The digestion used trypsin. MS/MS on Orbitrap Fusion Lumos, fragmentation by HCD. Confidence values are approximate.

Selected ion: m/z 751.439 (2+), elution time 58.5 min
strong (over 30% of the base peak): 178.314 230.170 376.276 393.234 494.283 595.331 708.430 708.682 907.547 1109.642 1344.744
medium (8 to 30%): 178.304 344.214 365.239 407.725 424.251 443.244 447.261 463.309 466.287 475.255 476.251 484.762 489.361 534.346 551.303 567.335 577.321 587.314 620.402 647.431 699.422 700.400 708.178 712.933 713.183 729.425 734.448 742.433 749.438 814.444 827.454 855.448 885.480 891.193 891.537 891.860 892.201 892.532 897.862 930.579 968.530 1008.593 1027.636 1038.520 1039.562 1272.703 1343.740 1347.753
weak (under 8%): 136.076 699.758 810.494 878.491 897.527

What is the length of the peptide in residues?
9 amino acid residues.

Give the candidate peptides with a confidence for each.
[+229.1629]-YTTPYLASK[+229.1629]
Conf.: very strong

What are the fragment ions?
immonium Y 136.08 | whole tag 230.17 | a1 365.24 | y1 376.28 | b1 393.23 | y2 463.31 | a2 466.29 | int TPYL 475.26 | b2 494.28 | y3 534.35 | a3 567.34 | b3-H2O 577.32 | b3 595.33 | y4 647.43 | precursor-H2O++ 742.43 | y5 810.49 | a5 827.45 | b5 855.45 | y6 907.55 | b6 968.53 | y7 1008.59 | b7 1039.56 | y8 1109.64
Likely co-fragmented peptide: [+229.1629]-GHYLNATAGTC[+57.0215]EEMIK[+229.1629] (3+, m/z 751.72): b2 424.25 | y2 489.36 | b3 587.31 | y3 620.40 | b4 700.40 | b5 814.44 | y5 878.49 | b6 885.48 | y6 1038.52